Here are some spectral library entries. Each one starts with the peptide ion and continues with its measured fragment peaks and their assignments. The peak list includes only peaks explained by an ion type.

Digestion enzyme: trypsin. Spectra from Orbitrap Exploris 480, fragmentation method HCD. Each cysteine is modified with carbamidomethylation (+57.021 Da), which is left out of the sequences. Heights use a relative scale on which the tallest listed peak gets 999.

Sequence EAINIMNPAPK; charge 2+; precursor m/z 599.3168
102.055 116 a1
104.053 68 immonium M
129.102 360 y1-H2O
130.086 120 y1-NH3
147.113 282 y1
157.133 163 int AI-CO
173.092 329 a2
183.076 196 b2-H2O
185.128 74 int AI
200.139 186 int IN-CO
201.087 640 b2
226.154 75 y2-H2O
228.134 391 int IN
244.165 579 y2
245.129 123 int IM
283.142 137 int NPA
296.161 128 b3-H2O
314.171 89 b3
410.203 138 b4-H2O
412.255 453 y4
414.180 84 int MNPA
428.213 124 b4
523.289 144 b5-H2O
657.338 916 y6
770.422 480 y7
867.439 131 y8-NH3
884.464 999 y8
997.548 187 y9
Probability: 0.99

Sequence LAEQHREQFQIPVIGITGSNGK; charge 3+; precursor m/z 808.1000
101.071 55 immonium Q
120.080 71 immonium F
129.102 350 y1-H2O
147.112 151 y1
169.133 118 int PV-CO
185.128 49 b2
197.128 139 int PV
462.233 56 y5
496.748 72 b8^2
521.797 222 y11^2
563.277 122 y6
570.283 153 b9^2
634.311 999 b10^2
690.853 455 b11^2
733.384 260 y8
788.916 80 b13^2
846.469 291 y9
945.540 66 y10
1042.587 780 y11
1139.565 59 b9
1155.678 53 y12
1267.622 83 b10
1352.710 84 a11
1380.701 219 b11
Probability: 0.99

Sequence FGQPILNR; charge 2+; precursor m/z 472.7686
101.071 443 immonium Q
120.081 456 immonium F
175.119 44 y1
177.102 48 a2
183.149 31 int PI-CO
186.087 31 int GQ
205.097 126 b2
211.144 26 int PI
272.134 19 y2-NH3
289.161 62 y2
305.161 40 a3
306.694 119 y5^2
316.129 13 b3-NH3
324.228 10 int PIL
333.155 103 b3
385.218 18 y3-NH3
402.246 109 y3
515.329 71 y4
595.358 45 y5-NH3
612.382 999 y5
723.415 31 y6-NH3
740.441 36 y6
780.433 49 y7-NH3
797.462 110 y7
Probability: 0.99

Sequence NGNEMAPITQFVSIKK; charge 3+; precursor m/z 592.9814
101.071 170 immonium Q
102.055 358 immonium E
104.053 158 immonium M
120.081 877 immonium F
129.102 699 y1-H2O
130.086 201 y1-NH3
144.077 158 a2
147.113 457 y1
172.072 269 b2
269.088 138 b3-NH3
275.207 143 y2
475.322 170 y4
580.855 999 y10^2
616.377 440 y11^2
721.461 273 y6
832.487 138 y7-NH3
950.566 502 y8
1160.703 518 y10
Probability: 0.99